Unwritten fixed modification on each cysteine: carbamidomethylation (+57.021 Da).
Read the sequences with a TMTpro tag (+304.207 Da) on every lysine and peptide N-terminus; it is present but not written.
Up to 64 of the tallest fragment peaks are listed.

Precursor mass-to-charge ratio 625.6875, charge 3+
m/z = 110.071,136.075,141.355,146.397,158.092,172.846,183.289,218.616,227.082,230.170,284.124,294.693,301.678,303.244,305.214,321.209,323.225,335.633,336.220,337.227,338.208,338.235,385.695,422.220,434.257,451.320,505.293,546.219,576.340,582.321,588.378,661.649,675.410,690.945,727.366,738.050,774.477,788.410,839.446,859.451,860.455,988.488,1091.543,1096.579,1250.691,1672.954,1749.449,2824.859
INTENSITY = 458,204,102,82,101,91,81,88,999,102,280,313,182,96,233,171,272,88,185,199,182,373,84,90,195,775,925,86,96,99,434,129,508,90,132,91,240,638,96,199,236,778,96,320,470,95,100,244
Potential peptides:
#1 EAPADAEIVSHK: almost certain
Error: +0.6 ppm | Intensity explained: 51% | Bond coverage: 9 of 11 | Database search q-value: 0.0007 | Observed mass: 1874.041 Da | Stretches of unproven order: P3-D5
Ion assignments: imm. H 110.071; internal PAD 284.124; y2(2+) 294.693; tag ion 305.214; y3(2+) 338.208; b1 434.257; y1 451.320; b2 505.293; y2 588.378; y3 675.410; y4 774.477; b5 788.410; b6 859.451; b7 988.488

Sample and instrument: Proteins were cut into peptides with trypsin. The instrument used was Orbitrap Exploris 480. Note that fragments of known charge are reported as if singly charged.